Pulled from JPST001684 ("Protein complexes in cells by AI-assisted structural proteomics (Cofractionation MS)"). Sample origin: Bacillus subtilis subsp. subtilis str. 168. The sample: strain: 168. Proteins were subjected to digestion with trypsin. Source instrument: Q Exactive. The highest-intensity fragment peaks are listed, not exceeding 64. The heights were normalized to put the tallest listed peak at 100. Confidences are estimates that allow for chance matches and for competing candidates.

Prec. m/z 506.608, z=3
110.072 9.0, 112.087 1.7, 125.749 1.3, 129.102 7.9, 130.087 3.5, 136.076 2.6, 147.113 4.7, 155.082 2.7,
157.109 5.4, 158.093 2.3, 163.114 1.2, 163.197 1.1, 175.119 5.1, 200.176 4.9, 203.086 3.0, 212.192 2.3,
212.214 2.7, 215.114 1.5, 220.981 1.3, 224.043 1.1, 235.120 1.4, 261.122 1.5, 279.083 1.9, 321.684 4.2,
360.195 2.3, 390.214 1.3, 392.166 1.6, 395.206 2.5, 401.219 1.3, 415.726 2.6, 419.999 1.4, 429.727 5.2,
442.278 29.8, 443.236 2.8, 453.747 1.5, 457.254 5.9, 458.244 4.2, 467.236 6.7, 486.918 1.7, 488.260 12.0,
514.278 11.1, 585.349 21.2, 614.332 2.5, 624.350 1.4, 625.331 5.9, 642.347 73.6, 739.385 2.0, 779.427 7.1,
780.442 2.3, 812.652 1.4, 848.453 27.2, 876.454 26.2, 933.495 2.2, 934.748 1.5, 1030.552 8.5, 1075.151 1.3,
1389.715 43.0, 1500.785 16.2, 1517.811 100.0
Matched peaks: [(1517.811, "precursor"), (642.347, "b6"), (848.453, "a8"), (876.454, "b8"), (585.349, "y5"), (488.260, "b4"), (110.072, "immonium H"), (1030.552, "y10"), (129.102, "y1-18"), (779.427, "y7"), (467.236, "b9^2+"), (625.331, "y6-17"), (429.727, "b8-18^2+"), (147.113, "y1"), (321.684, "y6^2+"), (130.087, "y1-17"), (136.076, "immonium Y"), (933.495, "y9"), (739.385, "b7"), (112.087, "immonium R-17"), (390.214, "y7^2+")]
Putative IDs:
* RPYAPGPHGPGQRK (confidence 0.99)
Mods: none | Molecular formula: C67H104N24O17 | Monoisotopic mass: 1516.8011 Da | Cleavages seen: 7 of 13 | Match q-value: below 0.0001 | From protein: Small ribosomal subunit protein uS4 (rpsD, P21466) | Measured neutral mass: 1516.802 Da